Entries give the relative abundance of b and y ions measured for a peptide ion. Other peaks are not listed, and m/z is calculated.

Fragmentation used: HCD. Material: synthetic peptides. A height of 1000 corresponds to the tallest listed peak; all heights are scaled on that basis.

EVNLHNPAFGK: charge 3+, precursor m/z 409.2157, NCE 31
883.478 | 11 y8
770.394 | 168 y7
707.347 | 16 b6
633.336 | 346 y6
593.304 | 10 b5
548.799 | 20 y10²⁺
519.293 | 749 y5
499.264 | 173 y9²⁺
442.243 | 117 y8²⁺
422.240 | 299 y4
385.701 | 550 y7²⁺
351.203 | 1000 y3
343.161 | 17 b3
317.171 | 19 y6²⁺
297.156 | 15 b5²⁺
260.150 | 279 y5²⁺
229.118 | 37 b2
204.134 | 813 y2
176.105 | 16 y3²⁺
147.113 | 338 y1

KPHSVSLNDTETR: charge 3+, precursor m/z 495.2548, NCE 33
749.430 | 83 b7
735.327 | 336 y6
636.346 | 307 b6
621.284 | 401 y5
506.257 | 407 y4
489.754 | 81 b9²⁺
450.246 | 75 b4
432.240 | 61 b8²⁺
405.209 | 235 y3
375.219 | 165 b7²⁺
363.214 | 60 b3
318.677 | 121 b6²⁺
276.167 | 229 y2
226.155 | 132 b2
225.627 | 42 b4²⁺
175.119 | 1000 y1

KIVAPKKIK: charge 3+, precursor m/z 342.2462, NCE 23
684.477 | 309 y6
613.440 | 256 y5
516.387 | 121 y4
448.818 | 1000 y8²⁺
439.813 | 249 b8²⁺
392.276 | 295 y7²⁺
388.292 | 167 y3
383.271 | 145 b7²⁺
342.742 | 181 y6²⁺
307.223 | 319 y5²⁺
260.197 | 106 y2
147.113 | 132 y1

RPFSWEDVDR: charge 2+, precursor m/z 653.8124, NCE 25
1150.516 | 301 y9
1132.506 | 574 b9
1053.464 | 105 y8
1017.479 | 74 b8
918.410 | 753 b7
906.395 | 37 y7
819.363 | 26 y6
803.383 | 132 b6
674.341 | 25 b5
575.762 | 51 y9²⁺
566.757 | 29 b9²⁺
504.241 | 129 y4
488.262 | 24 b4
459.709 | 20 b7²⁺
401.230 | 21 b3
389.214 | 1000 y3
290.146 | 18 y2
254.161 | 133 b2
175.119 | 911 y1

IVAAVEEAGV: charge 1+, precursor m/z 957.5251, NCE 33
783.425 | 11 b8
745.373 | 4 y8
712.388 | 59 b7
674.336 | 4 y7
603.298 | 12 y6
583.345 | 99 b6
504.230 | 25 y5
454.302 | 186 b5
375.187 | 36 y4
355.234 | 1000 b4
284.197 | 818 b3
246.145 | 78 y3
213.160 | 371 b2
175.108 | 82 y2
118.086 | 24 y1

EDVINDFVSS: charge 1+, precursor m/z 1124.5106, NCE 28
1019.468 | 42 b9
932.436 | 189 b8
833.368 | 463 b7
781.373 | 35 y7
686.299 | 472 b6
668.289 | 512 y6
571.272 | 172 b5
554.246 | 110 y5
457.229 | 323 b4
439.219 | 331 y4
344.145 | 1000 b3
292.150 | 26 y3
245.077 | 275 b2
193.082 | 22 y2

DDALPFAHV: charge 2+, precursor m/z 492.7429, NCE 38
754.425 | 20 y7
570.303 | 385 y5
473.251 | 85 y4
326.182 | 206 y3
302.098 | 468 b3
285.655 | 59 y5²⁺
255.145 | 580 y2
231.061 | 1000 b2
118.086 | 29 y1

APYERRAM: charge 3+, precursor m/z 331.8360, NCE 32
825.404 | 18 y6
662.340 | 16 y5
617.304 | 21 b5
533.298 | 33 y4
461.732 | 532 y7²⁺
413.205 | 1000 y6²⁺
387.206 | 11 b6²⁺
377.197 | 51 y3
331.674 | 88 y5²⁺
267.152 | 208 y4²⁺
221.095 | 26 y2
169.097 | 43 b2
150.058 | 128 y1

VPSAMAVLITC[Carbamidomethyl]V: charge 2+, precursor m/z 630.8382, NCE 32
882.512 | 97 b9
769.428 | 651 b8
656.344 | 557 b7
557.275 | 633 b6
486.238 | 53 b5
379.165 | 451 y3
278.117 | 1000 y2
197.128 | 172 b2
118.086 | 94 y1